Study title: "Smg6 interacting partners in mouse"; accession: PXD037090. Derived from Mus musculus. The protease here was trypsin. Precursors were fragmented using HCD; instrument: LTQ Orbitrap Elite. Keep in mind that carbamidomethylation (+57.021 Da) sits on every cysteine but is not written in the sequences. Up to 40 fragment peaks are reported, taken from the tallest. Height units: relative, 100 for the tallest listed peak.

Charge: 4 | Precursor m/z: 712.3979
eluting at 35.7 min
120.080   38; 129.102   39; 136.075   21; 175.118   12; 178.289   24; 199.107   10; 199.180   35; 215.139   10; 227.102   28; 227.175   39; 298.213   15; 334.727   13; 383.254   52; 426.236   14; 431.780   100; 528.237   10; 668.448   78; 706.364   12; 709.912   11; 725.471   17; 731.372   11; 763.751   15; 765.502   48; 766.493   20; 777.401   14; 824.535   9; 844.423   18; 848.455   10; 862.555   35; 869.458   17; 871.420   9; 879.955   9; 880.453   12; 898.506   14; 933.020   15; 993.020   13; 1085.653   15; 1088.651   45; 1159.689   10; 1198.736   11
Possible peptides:
- LLAPVNCTIADFLMKAPEPPPALIVR (0.90)
Formula: C131H216N32O34S2
Monoisotopic mass: 2845.5598 Da
Precursor error: +0.9 ppm
Share of listed intensity explained: 71%
Backbone bonds with an ion: 11 of 25
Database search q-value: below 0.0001
Taxon: Mus musculus
Ion assignments: 431.78 (y(8)++); 668.45 (y(6)); 383.25 (y(7)++); 765.50 (y(7)); 1088.65 (y(10)); 227.18 (b(2)); 120.08 (Imm-F); 862.56 (y(8)); 199.18 (a(2)); 227.10 (int(PE)); 869.46 (b(8)); 298.21 (b(3)); 933.02 (y(17)++); 426.24 (int(KAPE)); 993.02 (b(18)++); 334.73 (y(6)++); 880.45 (b(16)++ iso1); 175.12 (y(1)); 709.91 (y(13)++); 199.11 (int(PE-CO)); 215.14 (int(TI)); 1159.69 (y(11)); 879.96 (b(16)++)